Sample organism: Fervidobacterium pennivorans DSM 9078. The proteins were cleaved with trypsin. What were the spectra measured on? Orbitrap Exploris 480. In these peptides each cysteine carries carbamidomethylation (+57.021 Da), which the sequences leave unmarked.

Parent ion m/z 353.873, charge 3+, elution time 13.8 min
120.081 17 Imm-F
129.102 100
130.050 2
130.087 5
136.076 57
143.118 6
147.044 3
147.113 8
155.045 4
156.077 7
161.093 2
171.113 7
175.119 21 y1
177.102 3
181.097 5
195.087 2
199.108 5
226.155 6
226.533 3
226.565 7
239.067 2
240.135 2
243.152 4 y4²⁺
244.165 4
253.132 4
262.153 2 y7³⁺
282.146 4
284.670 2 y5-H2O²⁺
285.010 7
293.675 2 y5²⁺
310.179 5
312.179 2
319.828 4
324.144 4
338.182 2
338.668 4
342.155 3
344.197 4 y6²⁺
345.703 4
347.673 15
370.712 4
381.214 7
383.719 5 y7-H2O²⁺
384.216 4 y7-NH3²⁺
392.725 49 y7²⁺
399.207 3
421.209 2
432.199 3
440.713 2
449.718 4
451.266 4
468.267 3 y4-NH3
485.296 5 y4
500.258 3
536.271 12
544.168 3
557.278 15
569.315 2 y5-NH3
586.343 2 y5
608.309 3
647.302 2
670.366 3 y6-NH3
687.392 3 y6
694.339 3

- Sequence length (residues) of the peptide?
  9 residues long.

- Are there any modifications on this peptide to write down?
  No, none to report.

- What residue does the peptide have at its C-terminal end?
  R, that is, arginine.

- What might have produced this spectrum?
  FKPTTPGRR
Est. probability: 0.99
Runners-up: none found